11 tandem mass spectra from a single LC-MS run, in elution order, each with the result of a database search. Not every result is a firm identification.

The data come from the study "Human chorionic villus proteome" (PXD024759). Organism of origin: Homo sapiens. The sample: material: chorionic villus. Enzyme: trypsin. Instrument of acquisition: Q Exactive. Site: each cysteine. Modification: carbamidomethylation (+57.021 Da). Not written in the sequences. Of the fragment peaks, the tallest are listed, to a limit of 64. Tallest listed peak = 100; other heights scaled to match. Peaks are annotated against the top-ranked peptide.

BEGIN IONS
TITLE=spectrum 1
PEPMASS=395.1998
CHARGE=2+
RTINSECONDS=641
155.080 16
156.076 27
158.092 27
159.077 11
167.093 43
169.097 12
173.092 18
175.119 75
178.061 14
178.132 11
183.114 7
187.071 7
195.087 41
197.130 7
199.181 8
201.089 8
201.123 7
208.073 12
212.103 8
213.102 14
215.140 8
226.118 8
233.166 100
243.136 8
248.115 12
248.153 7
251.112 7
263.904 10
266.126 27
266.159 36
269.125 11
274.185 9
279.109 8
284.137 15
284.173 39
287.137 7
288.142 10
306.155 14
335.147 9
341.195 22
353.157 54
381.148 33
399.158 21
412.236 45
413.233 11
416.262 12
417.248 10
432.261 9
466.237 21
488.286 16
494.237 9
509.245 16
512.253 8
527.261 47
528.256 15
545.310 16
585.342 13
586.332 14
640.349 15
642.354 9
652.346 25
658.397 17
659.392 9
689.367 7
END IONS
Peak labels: 175.12 y1; 417.25 y3; 488.29 y4; 585.34 y5; 642.35 y6; 158.09 y1-NH3; 287.14 y2-NH3; 284.17 y5-H2O 2+
First choice: M(ox)GPAIER
ID confidence: fairly high, 90%
Could also be: none in contention
Modified residues: oxidation on M1
Formula: C32H56N10O11S
Observed mass: 788.385 Da
Residues the ladder does not order: I5-E6

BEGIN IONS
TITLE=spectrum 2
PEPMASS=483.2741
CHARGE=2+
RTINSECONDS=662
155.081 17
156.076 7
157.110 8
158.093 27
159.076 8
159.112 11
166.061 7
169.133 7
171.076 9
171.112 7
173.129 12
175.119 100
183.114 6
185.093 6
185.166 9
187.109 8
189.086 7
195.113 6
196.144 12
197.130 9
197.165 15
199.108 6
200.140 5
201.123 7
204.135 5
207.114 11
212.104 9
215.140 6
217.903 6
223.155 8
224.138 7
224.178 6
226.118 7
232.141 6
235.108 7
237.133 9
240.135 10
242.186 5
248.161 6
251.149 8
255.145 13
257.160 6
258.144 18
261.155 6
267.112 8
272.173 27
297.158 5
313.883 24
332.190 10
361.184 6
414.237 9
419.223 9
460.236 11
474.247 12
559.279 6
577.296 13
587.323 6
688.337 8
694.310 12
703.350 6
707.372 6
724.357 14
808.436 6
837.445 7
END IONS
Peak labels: 332.19 y3; 419.22 y4; 577.30 y6; 724.36 y7; 837.45 y8; 242.19 b2; 257.16 y2-H2O; 258.14 y2-NH3; 559.28 y6-H2O; 224.18 b2-H2O
First choice: KLFGTSGQK
ID confidence: fairly high, 90%
Could also be: none in contention
Modified residues: none
Formula: C43H72N12O13
Protein match: Epidermal growth factor receptor (EGFR, P00533)
Protein positions: 479-487
Observed mass: 964.534 Da
Residues the ladder does not order: G4-T5, G7-K9

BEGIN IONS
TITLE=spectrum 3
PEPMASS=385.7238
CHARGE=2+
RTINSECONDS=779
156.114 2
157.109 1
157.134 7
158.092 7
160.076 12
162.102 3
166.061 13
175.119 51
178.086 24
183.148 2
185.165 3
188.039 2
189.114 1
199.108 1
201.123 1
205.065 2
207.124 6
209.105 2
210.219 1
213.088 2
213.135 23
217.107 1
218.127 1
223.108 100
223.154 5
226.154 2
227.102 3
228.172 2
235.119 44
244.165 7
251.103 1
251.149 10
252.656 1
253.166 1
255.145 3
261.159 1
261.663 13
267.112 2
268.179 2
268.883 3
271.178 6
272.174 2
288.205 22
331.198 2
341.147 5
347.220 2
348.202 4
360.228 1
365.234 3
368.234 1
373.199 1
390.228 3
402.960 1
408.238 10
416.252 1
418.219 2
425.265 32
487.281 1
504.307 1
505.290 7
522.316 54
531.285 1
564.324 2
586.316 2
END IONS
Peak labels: 360.23 y3; 586.32 y5; 228.17 y2-H2O; 157.13 a2
First choice: ALPENVK
ID confidence: fairly high, 85%
Could also be: none in contention
Modified residues: none
Formula: C34H59N9O11
Observed mass: 769.433 Da
Residues the ladder does not order: A1-L2, P3-E4, N5-K7

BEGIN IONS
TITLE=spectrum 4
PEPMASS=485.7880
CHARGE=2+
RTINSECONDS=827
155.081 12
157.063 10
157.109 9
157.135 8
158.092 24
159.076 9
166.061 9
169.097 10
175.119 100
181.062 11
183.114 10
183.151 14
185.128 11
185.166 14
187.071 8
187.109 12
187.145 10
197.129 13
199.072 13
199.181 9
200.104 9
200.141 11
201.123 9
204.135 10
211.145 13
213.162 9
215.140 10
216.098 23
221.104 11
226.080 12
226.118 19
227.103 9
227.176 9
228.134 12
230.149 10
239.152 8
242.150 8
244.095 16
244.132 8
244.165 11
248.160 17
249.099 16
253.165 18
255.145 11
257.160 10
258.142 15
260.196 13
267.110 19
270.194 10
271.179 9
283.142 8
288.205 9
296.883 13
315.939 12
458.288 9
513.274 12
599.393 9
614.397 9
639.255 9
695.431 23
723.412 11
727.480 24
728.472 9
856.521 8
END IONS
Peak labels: 248.16 y2; 458.29 y4; 614.40 y5; 727.48 y6; 856.52 y7; 244.10 b2; 513.27 b4; 723.41 b6; 230.15 y2-H2O; 226.08 b2-H2O; 216.10 a2
First choice: NELRPLTK
ID confidence: high, 99%
Could also be: none in contention
Modified residues: none
Formula: C42H75N13O13
Protein match: Mannosyl-oligosaccharide 1,2-alpha-mannosidase IC (MAN1C1, Q9NR34)
Protein positions: 197-204
Observed mass: 969.561 Da
Residues the ladder does not order: P5-L6, T7-K8

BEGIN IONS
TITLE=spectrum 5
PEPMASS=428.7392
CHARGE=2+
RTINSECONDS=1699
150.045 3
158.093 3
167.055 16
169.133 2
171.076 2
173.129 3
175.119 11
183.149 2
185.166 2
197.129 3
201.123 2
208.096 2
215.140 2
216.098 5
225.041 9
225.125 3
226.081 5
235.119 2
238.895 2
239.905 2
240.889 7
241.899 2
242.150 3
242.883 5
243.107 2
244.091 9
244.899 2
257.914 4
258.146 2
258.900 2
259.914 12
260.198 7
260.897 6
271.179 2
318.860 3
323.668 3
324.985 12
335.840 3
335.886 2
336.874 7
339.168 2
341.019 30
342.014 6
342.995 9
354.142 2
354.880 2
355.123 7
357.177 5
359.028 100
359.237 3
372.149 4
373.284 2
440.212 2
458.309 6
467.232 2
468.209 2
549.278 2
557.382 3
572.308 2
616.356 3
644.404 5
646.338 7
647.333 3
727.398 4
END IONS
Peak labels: 175.12 y1; 549.28 y4; 646.34 y5; 323.67 y5 2+; 158.09 y1-NH3; 271.18 y2-NH3; 183.15 a2
First choice: LPPCTLR
ID confidence: fairly high, 90%
Could also be: none in contention
Modified residues: only the fixed ones
Formula: C37H65N11O10S
Protein match: Nitric oxide synthase 3 (NOS3, P29474)
Protein positions: 850-856
Observed mass: 855.464 Da
Residues the ladder does not order: L1-P2, C4-L6

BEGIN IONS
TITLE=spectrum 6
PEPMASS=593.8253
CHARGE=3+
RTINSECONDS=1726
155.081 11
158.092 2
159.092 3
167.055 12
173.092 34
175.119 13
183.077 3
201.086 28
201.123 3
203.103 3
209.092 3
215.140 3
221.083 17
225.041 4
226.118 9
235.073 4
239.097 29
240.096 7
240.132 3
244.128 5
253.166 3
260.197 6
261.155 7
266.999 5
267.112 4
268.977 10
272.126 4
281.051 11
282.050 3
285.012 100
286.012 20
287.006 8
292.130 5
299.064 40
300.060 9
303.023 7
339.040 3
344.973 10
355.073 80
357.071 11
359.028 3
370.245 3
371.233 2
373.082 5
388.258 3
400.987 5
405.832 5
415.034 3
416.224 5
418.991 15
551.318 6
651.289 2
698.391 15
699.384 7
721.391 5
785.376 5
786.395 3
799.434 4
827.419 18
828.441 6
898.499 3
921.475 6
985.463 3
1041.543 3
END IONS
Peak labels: no ion series assigned
First choice: no peptide assigned
Observed mass: 1778.454 Da

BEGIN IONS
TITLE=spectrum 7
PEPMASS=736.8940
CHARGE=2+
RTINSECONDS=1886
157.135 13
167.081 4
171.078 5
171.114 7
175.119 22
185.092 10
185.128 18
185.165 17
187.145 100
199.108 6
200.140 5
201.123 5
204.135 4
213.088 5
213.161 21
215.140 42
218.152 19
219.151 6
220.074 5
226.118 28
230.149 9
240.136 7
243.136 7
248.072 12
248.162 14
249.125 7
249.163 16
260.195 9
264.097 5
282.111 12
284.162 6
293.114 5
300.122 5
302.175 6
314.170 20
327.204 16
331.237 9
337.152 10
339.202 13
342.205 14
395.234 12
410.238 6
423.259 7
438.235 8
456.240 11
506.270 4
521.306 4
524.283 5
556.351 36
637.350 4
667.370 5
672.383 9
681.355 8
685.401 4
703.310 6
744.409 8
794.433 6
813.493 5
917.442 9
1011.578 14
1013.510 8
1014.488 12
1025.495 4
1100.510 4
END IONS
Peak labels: 218.15 y2; 331.24 y3; 556.35 y5; 685.40 y6; 813.49 y7; 1011.58 y9; 215.14 b2; 302.18 b3; 917.44 b8; 1014.49 b9; 200.14 y2-H2O; 201.12 y2-NH3; 667.37 y6-H2O; 284.16 b3-H2O; 187.15 a2; 327.20 internal PTK
First choice: TLSCPTKEPQIAK
ID confidence: high, 99%
Could also be: none in contention
Modified residues: only the fixed ones
Formula: C63H109N17O21S
Protein match: Protein O-glucosyltransferase 3 (POGLUT3, Q7Z4H8)
Protein positions: 153-165
Observed mass: 1471.773 Da
Residues the ladder does not order: T1-L2, P5-T6, A12-K13

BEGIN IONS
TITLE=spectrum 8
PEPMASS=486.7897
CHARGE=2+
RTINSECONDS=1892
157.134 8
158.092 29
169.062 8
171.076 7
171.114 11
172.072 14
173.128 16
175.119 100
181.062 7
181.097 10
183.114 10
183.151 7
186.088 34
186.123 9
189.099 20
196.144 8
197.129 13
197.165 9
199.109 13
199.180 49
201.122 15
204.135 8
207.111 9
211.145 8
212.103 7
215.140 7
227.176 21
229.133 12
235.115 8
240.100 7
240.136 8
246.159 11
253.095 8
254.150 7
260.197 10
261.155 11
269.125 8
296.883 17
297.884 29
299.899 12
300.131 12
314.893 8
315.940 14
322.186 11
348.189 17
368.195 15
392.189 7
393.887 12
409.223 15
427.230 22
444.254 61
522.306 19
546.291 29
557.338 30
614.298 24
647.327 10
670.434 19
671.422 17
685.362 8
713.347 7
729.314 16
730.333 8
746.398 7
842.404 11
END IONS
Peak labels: 204.14 y2; 261.16 y3; 348.19 y4; 546.29 y6; 647.33 y7; 746.40 y8; 227.18 b2; 186.12 y2-H2O; 199.18 a2
First choice: LLVTPTSGGK
ID confidence: high, 99%
Could also be: none in contention
Modified residues: none
Formula: C43H77N11O14
Protein match: Collagen alpha-1(XIV) chain (COL14A1, Q05707)
Protein positions: 62-71
Observed mass: 971.565 Da
Residues the ladder does not order: P5-T6, G9-K10

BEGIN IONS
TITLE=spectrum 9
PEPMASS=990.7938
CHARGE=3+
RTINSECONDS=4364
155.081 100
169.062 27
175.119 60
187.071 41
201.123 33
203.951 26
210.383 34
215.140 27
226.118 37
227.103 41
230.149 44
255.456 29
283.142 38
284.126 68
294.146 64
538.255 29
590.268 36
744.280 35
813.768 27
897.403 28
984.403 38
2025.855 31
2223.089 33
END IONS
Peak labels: no ion series assigned
First choice: no peptide assigned
Observed mass: 2969.360 Da

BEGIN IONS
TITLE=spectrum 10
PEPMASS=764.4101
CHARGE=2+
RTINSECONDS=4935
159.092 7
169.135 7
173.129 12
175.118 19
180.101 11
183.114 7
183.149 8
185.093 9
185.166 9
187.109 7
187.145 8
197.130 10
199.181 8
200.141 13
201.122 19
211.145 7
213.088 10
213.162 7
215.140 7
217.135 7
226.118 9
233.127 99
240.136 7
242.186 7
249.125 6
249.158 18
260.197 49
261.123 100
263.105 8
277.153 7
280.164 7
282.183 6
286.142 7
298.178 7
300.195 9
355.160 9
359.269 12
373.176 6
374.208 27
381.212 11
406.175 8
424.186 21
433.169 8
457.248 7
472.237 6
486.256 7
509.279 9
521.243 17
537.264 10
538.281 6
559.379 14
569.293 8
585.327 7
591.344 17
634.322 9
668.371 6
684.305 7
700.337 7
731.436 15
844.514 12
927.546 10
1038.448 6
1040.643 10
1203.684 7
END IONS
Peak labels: 260.20 y2; 359.27 y3; 559.38 y5; 731.44 y7; 844.51 y8; 261.12 b2; 424.19 b3; 537.26 b4; 684.31 b5; 242.19 y2-H2O; 927.55 y9-CH4SO; 406.18 b3-H2O; 1038.45 b9-H2O; 233.13 a2; 173.13 internal SL-CO; 183.11 internal SL-H2O; 201.12 internal SL; 249.16 internal YL-CO; 277.15 internal YL; 286.14 internal LGD; 374.21 internal PYL; 521.24 internal PYLM(ox); 634.32 internal PYLM(ox)L
First choice: YPYLM(ox)LGDSLVLK
ID confidence: high, 99%
Could also be: none in contention
Modified residues: oxidation on M5
Formula: C72H114N14O20S
Protein match: Protein O-glucosyltransferase 3 (POGLUT3, Q7Z4H8)
Protein positions: 382-394
Observed mass: 1526.806 Da
Residues the ladder does not order: Y1-P2, G7-D8, S9-L10, L12-K13

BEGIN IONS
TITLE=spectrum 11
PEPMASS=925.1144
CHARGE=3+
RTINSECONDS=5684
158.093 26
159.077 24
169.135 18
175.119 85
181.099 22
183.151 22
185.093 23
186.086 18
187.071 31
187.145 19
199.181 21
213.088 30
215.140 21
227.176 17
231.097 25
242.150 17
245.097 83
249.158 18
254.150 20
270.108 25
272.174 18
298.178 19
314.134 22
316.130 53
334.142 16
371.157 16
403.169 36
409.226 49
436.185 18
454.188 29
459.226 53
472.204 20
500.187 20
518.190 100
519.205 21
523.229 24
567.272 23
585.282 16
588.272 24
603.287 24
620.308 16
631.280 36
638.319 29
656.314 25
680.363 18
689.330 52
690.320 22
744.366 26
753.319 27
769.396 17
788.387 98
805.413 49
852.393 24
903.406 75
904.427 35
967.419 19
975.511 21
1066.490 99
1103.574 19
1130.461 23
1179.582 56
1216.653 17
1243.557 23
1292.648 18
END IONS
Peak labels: 175.12 y1; 523.23 y4; 753.32 y6; 852.39 y7; 967.42 y8; 1130.46 y9; 1243.56 y10; 159.08 b2; 603.29 b6; 158.09 y1-NH3; 588.27 y5-CH4SO; 788.39 y7-CH4SO; 1292.65 y11-CH4SO; 270.11 b3-H2O; 371.16 b4-H2O; 472.20 b5-H2O; 585.28 b6-H2O; 656.31 b7-H2O; 769.40 b8-H2O; 316.13 internal PM(ox)A; 518.19 internal PM(ox)ASD
First choice: GTETTLALPM(ox)ASDLLLYDVTENSM(ox)R
ID confidence: fairly high, 90%
Could also be: none in contention
Modified residues: oxidation on M10 and oxidation on M24
Formula: C117H193N29O44S2
Protein match: Collagen alpha-1(XIV) chain (COL14A1, Q05707)
Protein positions: 436-460
Observed mass: 2772.321 Da
Residues the ladder does not order: G1-T2, E3-L6, A7-L15, T20-E21, N22-M24